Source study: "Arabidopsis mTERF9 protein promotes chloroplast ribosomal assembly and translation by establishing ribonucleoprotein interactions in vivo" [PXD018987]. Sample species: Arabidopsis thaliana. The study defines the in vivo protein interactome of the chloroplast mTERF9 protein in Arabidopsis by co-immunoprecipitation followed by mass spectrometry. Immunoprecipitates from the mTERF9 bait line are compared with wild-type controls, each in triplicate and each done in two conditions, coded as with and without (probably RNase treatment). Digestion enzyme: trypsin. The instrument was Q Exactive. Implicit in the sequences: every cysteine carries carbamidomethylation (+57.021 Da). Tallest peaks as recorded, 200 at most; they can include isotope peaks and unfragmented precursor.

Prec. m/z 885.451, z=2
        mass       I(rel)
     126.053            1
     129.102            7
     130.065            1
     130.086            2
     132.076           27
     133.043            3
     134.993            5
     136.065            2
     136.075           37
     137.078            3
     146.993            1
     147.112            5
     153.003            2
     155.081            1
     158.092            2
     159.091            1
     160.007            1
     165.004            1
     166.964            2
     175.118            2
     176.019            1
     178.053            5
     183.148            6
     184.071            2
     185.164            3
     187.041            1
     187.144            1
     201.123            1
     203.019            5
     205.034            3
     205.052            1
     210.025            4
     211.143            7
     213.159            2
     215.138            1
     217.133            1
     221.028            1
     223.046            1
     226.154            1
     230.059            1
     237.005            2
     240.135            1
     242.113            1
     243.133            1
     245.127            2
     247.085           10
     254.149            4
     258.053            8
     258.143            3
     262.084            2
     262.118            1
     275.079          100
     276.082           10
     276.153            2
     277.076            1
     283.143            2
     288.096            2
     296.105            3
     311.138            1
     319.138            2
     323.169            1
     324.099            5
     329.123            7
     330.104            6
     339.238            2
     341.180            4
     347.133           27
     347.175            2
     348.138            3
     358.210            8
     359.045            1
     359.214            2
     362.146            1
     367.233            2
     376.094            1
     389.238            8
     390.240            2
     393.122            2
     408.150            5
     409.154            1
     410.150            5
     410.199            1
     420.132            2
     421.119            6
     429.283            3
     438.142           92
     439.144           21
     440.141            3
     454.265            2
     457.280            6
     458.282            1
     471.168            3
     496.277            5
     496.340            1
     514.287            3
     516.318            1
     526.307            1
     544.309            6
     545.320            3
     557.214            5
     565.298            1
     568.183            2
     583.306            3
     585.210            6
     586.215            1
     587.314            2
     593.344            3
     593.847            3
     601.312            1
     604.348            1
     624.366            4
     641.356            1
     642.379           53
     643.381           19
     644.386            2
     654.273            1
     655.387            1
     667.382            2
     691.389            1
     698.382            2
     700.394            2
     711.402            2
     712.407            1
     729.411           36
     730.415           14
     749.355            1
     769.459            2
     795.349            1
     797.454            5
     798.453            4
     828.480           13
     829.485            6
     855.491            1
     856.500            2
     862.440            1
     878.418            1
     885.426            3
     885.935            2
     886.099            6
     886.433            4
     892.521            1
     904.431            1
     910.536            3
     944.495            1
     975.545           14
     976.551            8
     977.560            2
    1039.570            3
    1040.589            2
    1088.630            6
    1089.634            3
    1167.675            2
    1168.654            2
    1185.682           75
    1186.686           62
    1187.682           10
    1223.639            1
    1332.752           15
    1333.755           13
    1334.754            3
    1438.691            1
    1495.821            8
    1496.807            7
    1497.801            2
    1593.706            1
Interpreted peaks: [(147.11, "y1 +K"), (276.15, "y2 +E"), (389.24, "y3 +L"), (642.38, "y6 +PGV"), (729.41, "y7 +S"), (828.48, "y8 +V"), (975.55, "y9 +F"), (1088.63, "y10 +L"), (1185.68, "y11 +P"), (593.34, "y11++"), (1332.75, "y12 +F"), (1495.82, "y13 +Y"), (275.08, "b2 +NC"), (438.14, "b3 +Y"), (585.21, "b4 +F"), (795.35, "b6 +PL"), (129.10, "y1-H2O"), (130.09, "y1-NH3"), (258.14, "y2-H2O"), (624.37, "y6-H2O"), (711.40, "y7-H2O"), (1167.68, "y11-H2O"), (1168.65, "y11-NH3"), (258.05, "b2-NH3"), (420.13, "b3-H2O"), (421.12, "b3-NH3"), (568.18, "b4-NH3"), (247.09, "a2"), (410.15, "a3"), (557.21, "a4"), (155.08, "internal PG"), (183.15, "internal PL-CO"), (185.16, "internal VL-CO"), (211.14, "internal PL"), (213.16, "internal VL"), (215.14, "internal LE-CO"), (217.13, "internal FP-CO"), (242.11, "internal SPG"), (243.13, "internal LE"), (245.13, "internal FP"), (254.15, "internal PGV"), (283.14, "internal YF-CO"), (296.11, "internal CY-CO"), (311.14, "internal YF"), (324.10, "internal CY"), (341.18, "internal VSPG"), (358.21, "internal FPL"), (367.23, "internal PGVL"), (457.28, "internal PLFV"), (471.17, "internal CYF"), (496.28, "internal PGVLE"), (544.31, "internal PLFVS"), (133.04, "imm. C(cam)"), (136.08, "imm. Y"), (137.08, "imm. Y 13C"), (276.08, "b2 13C"), (359.21, "internal FPL 13C"), (390.24, "y3 13C"), (439.14, "b3 13C"), (458.28, "internal PLFV 13C"), (586.22, "b4 13C"), (593.85, "y11++ 13C"), (643.38, "y6 13C"), (644.39, "y6 13C2"), (712.41, "y7-H2O 13C"), (730.42, "y7 13C"), (829.49, "y8 13C"), (976.55, "y9 13C"), (977.56, "y9 13C2"), (1089.63, "y10 13C"), (1186.69, "y11 13C"), (1187.68, "y11 13C2"), (1333.76, "y12 13C"), (1334.75, "y12 13C2")]
Best candidate: NCYFPLFVSPGVLEK
Probability: 99%
Runners-up: none
Elemental formula: C84H124N18O22S; Calculated mass: 1768.8858 Da; Cleavages seen: 11 of 14; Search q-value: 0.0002; Observed mass: 1768.887 Da; Residues whose order the peaks leave open: N1-C2, P10-V12